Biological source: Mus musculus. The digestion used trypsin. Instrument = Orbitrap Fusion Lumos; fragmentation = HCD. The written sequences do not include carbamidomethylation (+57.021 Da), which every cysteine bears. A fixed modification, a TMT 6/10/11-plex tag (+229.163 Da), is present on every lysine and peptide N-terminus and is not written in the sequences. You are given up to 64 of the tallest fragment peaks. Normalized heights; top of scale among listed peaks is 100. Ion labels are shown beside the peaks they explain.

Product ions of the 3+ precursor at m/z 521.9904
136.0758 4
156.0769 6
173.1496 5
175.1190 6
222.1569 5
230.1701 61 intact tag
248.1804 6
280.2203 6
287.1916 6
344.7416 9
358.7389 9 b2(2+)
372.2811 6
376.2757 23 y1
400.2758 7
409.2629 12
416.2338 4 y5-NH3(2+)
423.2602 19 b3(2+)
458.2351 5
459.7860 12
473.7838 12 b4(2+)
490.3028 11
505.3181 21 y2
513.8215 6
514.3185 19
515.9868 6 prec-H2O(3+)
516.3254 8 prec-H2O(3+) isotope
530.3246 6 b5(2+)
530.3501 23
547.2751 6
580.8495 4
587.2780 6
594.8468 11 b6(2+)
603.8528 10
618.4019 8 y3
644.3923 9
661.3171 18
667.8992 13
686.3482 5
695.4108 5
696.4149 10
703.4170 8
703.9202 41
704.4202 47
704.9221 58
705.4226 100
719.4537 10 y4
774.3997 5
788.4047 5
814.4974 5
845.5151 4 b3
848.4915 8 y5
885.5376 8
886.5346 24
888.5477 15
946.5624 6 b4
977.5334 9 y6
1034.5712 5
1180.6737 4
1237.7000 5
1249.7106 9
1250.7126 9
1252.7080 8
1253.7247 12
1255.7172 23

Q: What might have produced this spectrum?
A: KEETIEK
Estimated confidence: firm, 99%

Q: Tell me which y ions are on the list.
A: y1, y2, y3, y4, y5 and y6.

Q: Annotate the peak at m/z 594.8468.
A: Ion b6(2+) is the peak at m/z 594.8468: the first 6 residues (KEETIE), charge 2+.

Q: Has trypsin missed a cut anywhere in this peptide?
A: Yes, 1: after K1.

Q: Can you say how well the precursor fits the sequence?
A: Expected m/z 521.9902; deviation +0.4 ppm.